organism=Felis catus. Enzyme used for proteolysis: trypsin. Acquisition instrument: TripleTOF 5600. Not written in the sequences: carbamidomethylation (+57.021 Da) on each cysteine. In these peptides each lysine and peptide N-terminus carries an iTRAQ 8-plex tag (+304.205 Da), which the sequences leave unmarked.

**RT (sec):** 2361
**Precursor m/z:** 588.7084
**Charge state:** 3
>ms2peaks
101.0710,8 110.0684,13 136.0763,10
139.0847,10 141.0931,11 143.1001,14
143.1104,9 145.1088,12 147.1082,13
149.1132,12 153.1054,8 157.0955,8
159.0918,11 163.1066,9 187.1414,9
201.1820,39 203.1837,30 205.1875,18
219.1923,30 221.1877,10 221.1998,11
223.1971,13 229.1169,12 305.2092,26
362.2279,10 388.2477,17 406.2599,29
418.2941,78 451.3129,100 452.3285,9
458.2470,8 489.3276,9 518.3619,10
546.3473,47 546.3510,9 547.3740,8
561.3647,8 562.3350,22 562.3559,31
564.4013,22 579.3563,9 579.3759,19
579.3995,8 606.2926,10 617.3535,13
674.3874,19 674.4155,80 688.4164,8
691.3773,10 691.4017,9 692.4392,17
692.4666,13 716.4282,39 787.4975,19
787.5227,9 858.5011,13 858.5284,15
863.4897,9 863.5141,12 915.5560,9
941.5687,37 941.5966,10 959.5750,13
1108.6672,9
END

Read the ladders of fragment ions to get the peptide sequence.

With a charge of 3+, the precursor at m/z 588.7084 amounts to 1763.103 Da as a neutral molecule.

y-ion series, C-terminus onward, starting at 19.018 (water plus a proton):
y1 451.3129: +432.2951 = K(+304.21)
y2 579.3759: +128.0630 = Q
y3 692.4666: +113.0907 = L/I
Last y ion to MH+: 1071.64 = a stretch of undetermined residues

b-ion ladder, read starting at the N-terminus, from a single proton (1.007):
b1 418.2941: +417.2868 = L/I with the terminal +304.21
b2 546.3510: +128.0569 = Q
b3 674.4155: +128.0645 = Q
b4 787.4975: +113.0820 = L/I
b5 858.5284: +71.0309 = A
b6 959.5750: +101.0466 = T

From b 959.5750, y 692.4666 and the neutral mass: 113.08 = L/I

It matches LQQLATLIQK, which is 1763.113 Da by calculation. These steps cannot tell L from I.

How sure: very high, 99%
Fragment assignments: 101.07 immonium Q, 305.21 whole tag, 418.29 b1, 451.31 y1, 489.33 y6++, 518.36 a2, 546.35 b2, 561.36 y2-H2O, 562.36 y2-NH3, 579.38 y2, 674.42 b3, 692.47 y3, 787.50 b4, 858.53 b5, 941.57 b6-H2O, 959.58 b6